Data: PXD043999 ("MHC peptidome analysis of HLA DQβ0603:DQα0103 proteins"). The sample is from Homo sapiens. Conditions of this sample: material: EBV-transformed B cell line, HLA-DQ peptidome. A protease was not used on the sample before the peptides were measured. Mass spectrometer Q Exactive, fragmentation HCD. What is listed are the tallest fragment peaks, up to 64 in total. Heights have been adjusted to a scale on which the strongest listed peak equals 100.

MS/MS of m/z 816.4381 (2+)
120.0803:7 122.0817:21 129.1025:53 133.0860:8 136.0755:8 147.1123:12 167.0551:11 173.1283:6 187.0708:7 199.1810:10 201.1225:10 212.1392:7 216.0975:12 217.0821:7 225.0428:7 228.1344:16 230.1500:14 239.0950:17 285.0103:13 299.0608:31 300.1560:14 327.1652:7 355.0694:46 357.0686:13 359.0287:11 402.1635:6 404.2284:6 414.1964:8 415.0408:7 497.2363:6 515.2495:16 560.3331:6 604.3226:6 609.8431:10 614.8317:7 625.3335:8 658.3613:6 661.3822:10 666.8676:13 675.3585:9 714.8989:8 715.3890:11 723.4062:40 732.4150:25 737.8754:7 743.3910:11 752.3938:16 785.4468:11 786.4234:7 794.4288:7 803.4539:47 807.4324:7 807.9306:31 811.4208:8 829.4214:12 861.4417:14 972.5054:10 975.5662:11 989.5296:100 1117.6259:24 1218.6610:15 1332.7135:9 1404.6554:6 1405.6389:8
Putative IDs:
1) ADINTKWAATRWAK (high)
Modifications: none
Molecular formula: C74H114N22O20
Share of listed intensity explained: 66%
Bonds covered: 11 of 13
Protein's organism: Homo sapiens
Residues whose order the peaks leave open: A1-D2, W12-A13
Peak assignments: 989.5296 y8; 129.1025 y1-H2O; 803.4539 y7; 723.4062 y12 2+; 807.9306 precursor-NH3 2+; 732.4150 y6; 1117.6259 y9; 515.2495 b5; 228.1344 internal IN; 1218.6610 y10; 230.1500 internal TK; 300.1560 b3; 666.8676 y11 2+; 147.1123 y1; 216.0975 internal NT; 829.4214 b7; 715.3890 y6-NH3; 743.3910 b13 2+; 785.4468 y7-H2O; 609.8431 y10 2+; 972.5054 y8-NH3; 201.1225 y2-NH3; 661.3822 y5; 1332.7135 y11; 414.1964 b4; 625.3335 b6-H2O; 714.8989 y12-NH3 2+; 811.4208 b7-H2O; 614.8317 b11 2+; 807.4324 precursor-H2O 2+; 187.0708 b2; 786.4234 y7-NH3; 212.1392 internal TK-H2O; 404.2284 y3; 658.3613 y11-NH3 2+; 497.2363 b5-H2O; 560.3331 y4